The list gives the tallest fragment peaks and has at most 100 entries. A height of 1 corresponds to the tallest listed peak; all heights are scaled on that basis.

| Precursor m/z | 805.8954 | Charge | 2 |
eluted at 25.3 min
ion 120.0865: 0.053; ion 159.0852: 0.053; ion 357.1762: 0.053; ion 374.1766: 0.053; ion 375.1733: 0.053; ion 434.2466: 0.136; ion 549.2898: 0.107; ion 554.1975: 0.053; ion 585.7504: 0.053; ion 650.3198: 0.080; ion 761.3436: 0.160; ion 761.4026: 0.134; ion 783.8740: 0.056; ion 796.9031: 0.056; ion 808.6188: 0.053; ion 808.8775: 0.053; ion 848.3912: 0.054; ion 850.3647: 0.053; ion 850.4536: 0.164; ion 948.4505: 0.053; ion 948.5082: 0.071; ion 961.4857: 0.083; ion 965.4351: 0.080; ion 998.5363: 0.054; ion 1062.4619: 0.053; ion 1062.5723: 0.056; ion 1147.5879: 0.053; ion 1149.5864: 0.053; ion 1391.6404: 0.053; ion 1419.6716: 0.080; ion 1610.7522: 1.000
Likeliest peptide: SAFSRPDSLSEATSR
Estimated confidence: highly likely, 90%
Monoisotopic mass: 1609.7696 Da
Mass error: +4.1 ppm
Intensity explained: 35%
Bonds covered: 6 of 14
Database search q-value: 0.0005
Protein match: PRA1 family protein (PRA1B4_2, A0A3L6FLD5)
Position in protein: 68-82
Measured neutral mass: 1609.776 Da
Peak assignments: 375.1733: b4-H2O, 434.2466: y4, 549.2898: b5, 650.3198: y6, 761.3436: b7, 796.9031: precursor-H2O^2+, 848.3912: b8, 850.4536: y8, 948.4505: y9-NH3, 961.4857: b9, 965.4351: y9, 1419.6716: b14-NH3

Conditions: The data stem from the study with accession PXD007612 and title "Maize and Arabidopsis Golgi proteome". The study's record names Arabidopsis thaliana and Zea mays. The protease used was trypsin. Mass spectrometer: TripleTOF 5600.